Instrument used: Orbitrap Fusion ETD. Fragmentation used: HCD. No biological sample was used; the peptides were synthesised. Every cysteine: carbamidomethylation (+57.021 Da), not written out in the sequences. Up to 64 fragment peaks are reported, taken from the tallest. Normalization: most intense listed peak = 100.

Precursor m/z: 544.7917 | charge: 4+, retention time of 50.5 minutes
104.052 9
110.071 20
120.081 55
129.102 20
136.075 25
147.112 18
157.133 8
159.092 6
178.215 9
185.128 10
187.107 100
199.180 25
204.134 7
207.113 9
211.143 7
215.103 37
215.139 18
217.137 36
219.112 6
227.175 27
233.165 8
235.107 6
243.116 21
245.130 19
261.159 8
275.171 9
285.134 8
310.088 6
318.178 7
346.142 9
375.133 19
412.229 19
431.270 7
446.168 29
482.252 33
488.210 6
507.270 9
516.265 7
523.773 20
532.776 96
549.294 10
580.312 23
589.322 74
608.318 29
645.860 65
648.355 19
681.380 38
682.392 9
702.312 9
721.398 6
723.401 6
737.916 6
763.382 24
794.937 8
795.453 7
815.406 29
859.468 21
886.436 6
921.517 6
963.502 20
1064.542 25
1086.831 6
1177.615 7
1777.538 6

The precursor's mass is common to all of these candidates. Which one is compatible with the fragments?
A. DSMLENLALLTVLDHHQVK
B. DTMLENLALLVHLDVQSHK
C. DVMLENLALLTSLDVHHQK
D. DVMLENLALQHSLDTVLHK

Option C.

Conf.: 99%
What each peak is: 104.052: M immonium; 110.071: H immonium; 129.102: y1-H2O+; 147.112: y1+; 157.133: int. LA-CO; 185.128: int. LA; 187.107: a2+; 199.180: int. LL-CO; 215.103: b2+; 215.139: int. LT; 217.137: int. ML-CO; 227.175: int. LL; 245.130: int. ML; 275.171: y2+; 346.142: b3+; 412.229: y3+; 482.252: y8++; 488.210: int. MLEN; 523.773: y9-H2O++; 532.776: y9++; 549.294: y4+; 580.312: y10-H2O++; 589.322: y10++; 645.860: y11++; 648.355: y5+; 681.380: y12++; 702.312: b6+; 737.916: y13++; 763.382: y6+; 794.937: y14++; 859.468: y15++; 886.436: b8+; 963.502: y8+; 1064.542: y9+